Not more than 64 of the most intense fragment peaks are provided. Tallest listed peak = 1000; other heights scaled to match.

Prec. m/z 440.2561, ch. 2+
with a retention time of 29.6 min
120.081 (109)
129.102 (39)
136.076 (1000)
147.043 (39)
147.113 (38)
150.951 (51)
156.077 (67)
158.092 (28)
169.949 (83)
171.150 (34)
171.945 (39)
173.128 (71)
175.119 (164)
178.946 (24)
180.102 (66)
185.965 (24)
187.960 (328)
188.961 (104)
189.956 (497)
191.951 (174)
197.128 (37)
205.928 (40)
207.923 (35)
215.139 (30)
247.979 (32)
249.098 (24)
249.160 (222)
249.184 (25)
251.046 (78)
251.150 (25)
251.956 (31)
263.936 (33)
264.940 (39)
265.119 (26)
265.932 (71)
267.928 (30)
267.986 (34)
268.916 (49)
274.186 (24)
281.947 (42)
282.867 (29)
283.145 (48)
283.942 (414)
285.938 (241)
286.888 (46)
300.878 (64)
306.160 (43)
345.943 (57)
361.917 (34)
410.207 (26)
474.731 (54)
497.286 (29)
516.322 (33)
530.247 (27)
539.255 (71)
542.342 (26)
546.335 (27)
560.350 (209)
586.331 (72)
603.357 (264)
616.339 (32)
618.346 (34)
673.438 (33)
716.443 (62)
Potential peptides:
1. YLGTK[Carbamyl]VR: fair, 75%
Labelled peaks: {"175.119": "y1", "274.186": "y2", "546.335": "y4", "603.357": "y5", "716.443": "y6", "158.092": "y1-NH3", "586.331": "y5-NH3", "249.160": "a2", "136.076": "imm Y"}

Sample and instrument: Photoaffinity probe (7.5 µM) labelling with UV crosslinking, then click chemistry to biotin-TAMRA. Streptavidin enrichment with on-bead trypsin/Lys-C digestion, or in-gel digestion. Nano-LC on a 50 cm C18 column, DDA on Q Exactive Plus/HF. The digestion used trypsin.